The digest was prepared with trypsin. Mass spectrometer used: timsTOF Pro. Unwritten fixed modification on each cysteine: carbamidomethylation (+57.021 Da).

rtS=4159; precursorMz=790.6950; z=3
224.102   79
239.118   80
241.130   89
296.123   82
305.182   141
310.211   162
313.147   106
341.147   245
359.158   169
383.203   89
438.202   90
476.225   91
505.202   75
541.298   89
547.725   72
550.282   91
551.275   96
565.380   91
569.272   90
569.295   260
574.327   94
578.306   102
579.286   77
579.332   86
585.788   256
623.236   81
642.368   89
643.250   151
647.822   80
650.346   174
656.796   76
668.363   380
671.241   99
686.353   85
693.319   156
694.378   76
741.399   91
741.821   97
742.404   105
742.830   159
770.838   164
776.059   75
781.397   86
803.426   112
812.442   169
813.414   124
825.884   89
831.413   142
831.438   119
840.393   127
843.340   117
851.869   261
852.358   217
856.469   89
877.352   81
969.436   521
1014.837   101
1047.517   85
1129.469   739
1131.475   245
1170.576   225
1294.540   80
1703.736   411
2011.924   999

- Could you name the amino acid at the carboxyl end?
  The residue is lysine (K).

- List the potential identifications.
  ETGAPIVYGPNAACEFDCISAK
P(correct): 0.99
Alternative assignments: nothing close

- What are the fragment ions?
  y18 2011.92 | y9 1129.47 | y8 969.44 | b7 668.36 | y15^2 851.87 | b6 569.30 | b4-H2O 341.15 | b12 1170.58 | b7-H2O 650.35 | b4 359.16 | int(PIV) 310.21 | y6 693.32 | int(PNAACE) 643.25 | y3 305.18 | y7 840.39 | b8-H2O 813.41 | y15-NH3^2 843.34 | y5 578.31 | y13^2 741.82 | b5-H2O 438.20 | a6 541.30

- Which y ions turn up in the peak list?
  y3, y5, y6, y7, y8, y9, y13, y15 and y18.

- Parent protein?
  Glyoxylase, beta-lactamase superfamily II (SAMN05444388_102452, A0A1M5JAZ9), residues 69 to 90.